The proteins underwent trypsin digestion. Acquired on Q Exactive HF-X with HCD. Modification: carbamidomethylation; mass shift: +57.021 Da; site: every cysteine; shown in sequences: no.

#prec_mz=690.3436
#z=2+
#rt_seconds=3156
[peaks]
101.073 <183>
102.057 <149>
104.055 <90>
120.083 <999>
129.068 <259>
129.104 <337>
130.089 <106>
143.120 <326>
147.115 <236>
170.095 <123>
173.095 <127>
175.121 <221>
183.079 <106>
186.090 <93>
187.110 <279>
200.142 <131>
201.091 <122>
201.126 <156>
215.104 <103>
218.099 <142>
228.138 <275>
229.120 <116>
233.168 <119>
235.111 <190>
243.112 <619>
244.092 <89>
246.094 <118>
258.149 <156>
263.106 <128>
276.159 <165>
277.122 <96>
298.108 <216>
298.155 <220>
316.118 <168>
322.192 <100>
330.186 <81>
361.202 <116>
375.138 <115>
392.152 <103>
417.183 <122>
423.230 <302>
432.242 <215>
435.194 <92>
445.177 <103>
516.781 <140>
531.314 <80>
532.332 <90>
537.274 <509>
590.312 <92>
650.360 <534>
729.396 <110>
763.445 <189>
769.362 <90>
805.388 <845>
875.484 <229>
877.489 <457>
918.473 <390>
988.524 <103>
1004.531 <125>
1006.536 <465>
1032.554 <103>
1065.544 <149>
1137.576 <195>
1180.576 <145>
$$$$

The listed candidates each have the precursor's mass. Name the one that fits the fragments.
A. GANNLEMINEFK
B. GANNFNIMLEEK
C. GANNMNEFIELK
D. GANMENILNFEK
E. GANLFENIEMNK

D, namely GANMENILNFEK. Match counts for b and y ions: 7 for A, 5 for B, 4 for C, 11 for D and 4 for E.

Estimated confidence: 99%
Peak assignments: {"a_2": 101.07, "Imm-E": 102.06, "Imm-M": 104.06, "Imm-F": 120.08, "b_2": 129.07, "y_1-H2O": 129.10, "y_1-NH3": 130.09, "y_1": 147.12, "internal AN": 186.09, "internal NI-CO": 200.14, "internal NM-CO": 218.10, "internal NI": 228.14, "b_3": 243.11, "internal NM": 246.09, "y_2-H2O": 258.15, "y_2": 276.16, "internal FE": 277.12, "internal NME": 375.14, "y_3": 423.23, "y_4": 537.27, "y_5": 650.36, "y_6": 763.45, "y_7": 877.49, "y_8-H2O": 988.52, "y_8": 1006.54, "y_9": 1137.58}
Looks chimeric with: EADFINCVAWR (2+, m/z 690.83): y_1 175.12, b_2 201.09, b_3 316.12, y_2 361.20, y_3 432.24, y_4 531.31, y_6 805.39, y_7 918.47, y_8 1065.54, y_9 1180.58